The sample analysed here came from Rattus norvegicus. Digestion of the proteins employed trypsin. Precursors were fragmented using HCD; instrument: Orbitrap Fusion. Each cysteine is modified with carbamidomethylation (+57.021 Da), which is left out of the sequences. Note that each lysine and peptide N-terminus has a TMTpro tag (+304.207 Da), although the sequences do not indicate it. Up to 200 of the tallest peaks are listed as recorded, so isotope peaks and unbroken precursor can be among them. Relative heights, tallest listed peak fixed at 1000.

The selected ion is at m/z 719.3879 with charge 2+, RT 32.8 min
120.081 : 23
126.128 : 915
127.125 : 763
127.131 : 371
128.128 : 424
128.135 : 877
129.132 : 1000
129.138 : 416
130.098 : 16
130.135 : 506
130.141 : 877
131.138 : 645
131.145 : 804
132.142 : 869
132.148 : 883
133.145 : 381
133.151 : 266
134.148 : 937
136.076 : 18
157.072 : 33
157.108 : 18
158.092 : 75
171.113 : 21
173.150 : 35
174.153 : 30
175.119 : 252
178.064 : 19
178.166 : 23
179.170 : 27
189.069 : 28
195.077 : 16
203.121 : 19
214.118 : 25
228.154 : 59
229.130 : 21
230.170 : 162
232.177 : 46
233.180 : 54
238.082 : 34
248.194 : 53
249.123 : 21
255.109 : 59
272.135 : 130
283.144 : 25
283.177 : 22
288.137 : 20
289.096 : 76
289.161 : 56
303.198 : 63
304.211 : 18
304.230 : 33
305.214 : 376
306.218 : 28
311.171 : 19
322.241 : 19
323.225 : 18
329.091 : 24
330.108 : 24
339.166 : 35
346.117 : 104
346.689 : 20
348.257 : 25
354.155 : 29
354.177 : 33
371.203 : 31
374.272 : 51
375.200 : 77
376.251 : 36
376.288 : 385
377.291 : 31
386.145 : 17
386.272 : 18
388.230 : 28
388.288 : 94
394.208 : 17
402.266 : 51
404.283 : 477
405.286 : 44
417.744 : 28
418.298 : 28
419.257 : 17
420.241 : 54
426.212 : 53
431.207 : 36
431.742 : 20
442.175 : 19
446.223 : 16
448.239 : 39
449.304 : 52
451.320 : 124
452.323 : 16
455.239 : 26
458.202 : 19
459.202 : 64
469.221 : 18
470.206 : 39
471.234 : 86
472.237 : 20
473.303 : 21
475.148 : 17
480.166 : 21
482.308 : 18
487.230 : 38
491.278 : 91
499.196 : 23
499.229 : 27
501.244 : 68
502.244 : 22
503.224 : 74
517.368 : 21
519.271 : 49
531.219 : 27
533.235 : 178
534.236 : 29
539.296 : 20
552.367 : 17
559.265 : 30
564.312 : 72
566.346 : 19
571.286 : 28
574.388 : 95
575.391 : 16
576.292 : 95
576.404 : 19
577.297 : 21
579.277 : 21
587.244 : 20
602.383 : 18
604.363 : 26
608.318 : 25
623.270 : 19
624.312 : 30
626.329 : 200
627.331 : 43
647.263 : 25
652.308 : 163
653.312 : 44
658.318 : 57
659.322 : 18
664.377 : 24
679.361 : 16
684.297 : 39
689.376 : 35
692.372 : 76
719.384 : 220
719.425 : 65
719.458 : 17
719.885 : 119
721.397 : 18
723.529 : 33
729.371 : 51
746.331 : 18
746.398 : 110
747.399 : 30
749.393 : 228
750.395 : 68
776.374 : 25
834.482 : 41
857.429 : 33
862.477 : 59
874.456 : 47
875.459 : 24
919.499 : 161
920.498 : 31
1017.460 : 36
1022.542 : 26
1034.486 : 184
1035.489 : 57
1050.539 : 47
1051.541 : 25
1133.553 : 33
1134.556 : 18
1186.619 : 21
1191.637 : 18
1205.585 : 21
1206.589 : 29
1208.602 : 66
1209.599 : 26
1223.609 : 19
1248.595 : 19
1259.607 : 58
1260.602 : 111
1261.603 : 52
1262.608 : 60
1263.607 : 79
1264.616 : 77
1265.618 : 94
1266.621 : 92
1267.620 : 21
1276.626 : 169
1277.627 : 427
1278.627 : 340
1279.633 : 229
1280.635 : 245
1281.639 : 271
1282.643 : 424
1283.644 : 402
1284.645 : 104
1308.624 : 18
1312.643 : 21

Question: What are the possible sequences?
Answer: VCQGIGMVNR
Confidence: 99%
Close rivals: none

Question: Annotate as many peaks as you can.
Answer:
126.128	reporter
127.125	reporter
127.131	reporter
128.128	reporter
128.135	reporter
129.132	reporter
129.138	reporter
130.135	reporter
130.141	reporter
131.138	reporter
131.145	reporter
132.142	reporter
132.148	reporter
133.145	reporter
133.151	reporter
134.148	reporter
157.108	y1-18
158.092	y1-17
175.119	y1
272.135	y2-17
288.137	GMV internal
289.161	y2
305.214	tag ion
306.218	tag ion 13C
346.117	CQG internal
371.203	y3-17
376.288	a1
377.291	a1 13C
388.230	y3
404.283	b1
405.286	b1 13C
459.202	CQGI internal
519.271	y4
559.265	y5-17
564.312	b2
576.292	y5
577.297	y5 13C
664.377	a3
689.376	y6
692.372	b3
719.384	prec^2+
719.885	prec^2+ 13C
721.397	a4
729.371	y7-17
746.398	y7
747.399	y7 13C
749.393	b4
750.395	b4 13C
834.482	a5
857.429	y8-17
862.477	b5
874.456	y8
875.459	y8 13C
919.499	b6
920.498	b6 13C
1017.460	y9-17
1022.542	a7
1034.486	y9
1035.489	y9 13C
1050.539	b7
1051.541	b7 13C

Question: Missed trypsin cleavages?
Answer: It has none.